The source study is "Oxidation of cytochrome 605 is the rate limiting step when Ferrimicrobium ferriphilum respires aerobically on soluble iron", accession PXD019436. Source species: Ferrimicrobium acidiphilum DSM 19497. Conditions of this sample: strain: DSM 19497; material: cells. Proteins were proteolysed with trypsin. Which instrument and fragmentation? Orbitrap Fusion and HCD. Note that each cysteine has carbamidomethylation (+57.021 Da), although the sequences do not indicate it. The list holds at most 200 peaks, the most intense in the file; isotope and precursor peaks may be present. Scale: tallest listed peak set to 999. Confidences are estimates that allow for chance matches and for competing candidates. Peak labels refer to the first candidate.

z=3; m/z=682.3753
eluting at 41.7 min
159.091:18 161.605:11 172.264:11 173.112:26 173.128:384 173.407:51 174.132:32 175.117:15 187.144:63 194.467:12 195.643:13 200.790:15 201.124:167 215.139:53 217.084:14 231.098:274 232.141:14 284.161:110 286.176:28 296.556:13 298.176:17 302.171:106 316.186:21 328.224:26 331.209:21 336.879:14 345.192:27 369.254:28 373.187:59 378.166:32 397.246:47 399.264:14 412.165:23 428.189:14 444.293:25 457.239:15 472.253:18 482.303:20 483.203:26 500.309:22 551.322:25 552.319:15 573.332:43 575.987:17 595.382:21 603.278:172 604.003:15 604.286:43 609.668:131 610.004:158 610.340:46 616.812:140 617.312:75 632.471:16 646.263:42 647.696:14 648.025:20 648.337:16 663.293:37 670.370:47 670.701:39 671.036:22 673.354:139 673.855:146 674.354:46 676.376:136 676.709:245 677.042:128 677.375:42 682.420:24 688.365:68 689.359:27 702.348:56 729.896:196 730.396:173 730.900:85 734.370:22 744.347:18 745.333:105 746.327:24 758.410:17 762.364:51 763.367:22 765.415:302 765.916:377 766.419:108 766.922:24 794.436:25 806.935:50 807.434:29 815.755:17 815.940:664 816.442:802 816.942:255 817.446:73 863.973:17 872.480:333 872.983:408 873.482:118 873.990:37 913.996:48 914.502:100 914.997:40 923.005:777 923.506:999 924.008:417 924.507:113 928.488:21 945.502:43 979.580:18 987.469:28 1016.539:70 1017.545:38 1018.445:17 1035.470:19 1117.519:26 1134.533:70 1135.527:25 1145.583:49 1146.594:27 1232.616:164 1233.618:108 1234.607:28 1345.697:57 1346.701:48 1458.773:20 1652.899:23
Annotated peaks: 173.128 a2, 174.132 a2 13C, 175.117 y1, 187.144 int(LT-CO), 201.124 b2, 215.139 int(LT), 217.084 int(SE), 232.141 y2, 284.161 b3-H2O, 286.176 int(LTA), 298.176 int(TLT-H2O), 302.171 b3, 316.186 int(TLT), 328.224 int(LTL), 331.209 y3, 397.246 b4-H2O, 399.264 int(LTAL), 444.293 y4, 573.332 y5, 616.812 y11++, 617.312 y11++ 13C, 673.354 y12++, 673.855 y12++ 13C, 674.354 y12++ 13C2, 676.376 p-H2O+++, 676.709 p-H2O+++ 13C, 677.042 p-H2O+++ 13C2, 677.375 p-H2O+++ 13C3, 688.365 y6, 729.896 y13++, 730.396 y13++ 13C, 730.900 y13++ 13C2, 765.415 y14++, 765.916 y14++ 13C, 766.419 y14++ 13C2, 766.922 y14++ 13C3, 806.935 y15-H2O++, 807.434 y15-H2O++ 13C, 815.940 y15++, 816.442 y15++ 13C, 816.942 y15++ 13C2, 817.446 y15++ 13C3, 863.973 y16-NH3++, 872.480 y16++, 872.983 y16++ 13C, 873.482 y16++ 13C2, 873.990 y16++ 13C3, 913.996 y17-H2O++, 914.502 y17-H2O++ 13C, 914.997 y17-H2O++ 13C2, 923.005 y17++, 923.506 y17++ 13C, 924.008 y17++ 13C2, 924.507 y17++ 13C3, 945.502 y8, 1016.539 y9, 1017.545 y9 13C, 1145.583 y10, 1146.594 y10 13C, 1232.616 y11, 1233.618 y11 13C, 1345.697 y12, 1346.701 y12 13C, 1458.773 y13
Sequence: SLTLTALLSEAEKDEIVGR 0.99
Precursor mass error: -0.6 ppm
Intensity explained: 80%
From protein: Integration host factor-like helix-two turn-helix domain-containing protein (FEAC_19520, A0A0D8FVS0)
Precursor neutral mass: 2044.104 Da
Order not fixed by the main ion series: S1-L2, E12-K13